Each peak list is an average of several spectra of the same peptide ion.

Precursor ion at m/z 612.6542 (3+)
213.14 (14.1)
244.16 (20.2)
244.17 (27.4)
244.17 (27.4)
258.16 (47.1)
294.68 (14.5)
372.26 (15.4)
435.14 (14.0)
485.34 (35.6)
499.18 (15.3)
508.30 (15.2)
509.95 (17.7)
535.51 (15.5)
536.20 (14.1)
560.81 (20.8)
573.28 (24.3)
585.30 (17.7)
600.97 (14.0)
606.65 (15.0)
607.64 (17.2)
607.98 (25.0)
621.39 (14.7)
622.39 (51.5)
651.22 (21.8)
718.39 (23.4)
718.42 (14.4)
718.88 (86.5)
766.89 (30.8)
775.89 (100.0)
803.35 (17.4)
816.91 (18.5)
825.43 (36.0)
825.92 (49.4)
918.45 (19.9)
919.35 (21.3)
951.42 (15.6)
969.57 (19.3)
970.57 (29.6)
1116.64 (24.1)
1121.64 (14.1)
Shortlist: {"WVDFGDFSFLHIKPK": "99%"}
Modifications: none
Theoretical neutral mass: 1834.9406 Da
Marked peaks: 244.17 -> y2 +PK | 372.26 -> y3 +K | 485.34 -> y4 +I | 622.39 -> y5 +H | 969.57 -> y8 +SFL | 1116.64 -> y9 +F | 718.39 -> y12^2+ +FGD | 775.89 -> y13^2+ +D | 825.43 -> y14^2+ +V | 766.89 -> y13-H2O^2+ | 816.91 -> y14-NH3^2+ | 258.16 -> a2 | 606.65 -> precursor-H2O^3+ | 435.14 -> internal DFGD | 825.92 -> y14^2+ iso1

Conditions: The sample originates from Zea mays. The method of fragmentation was CID.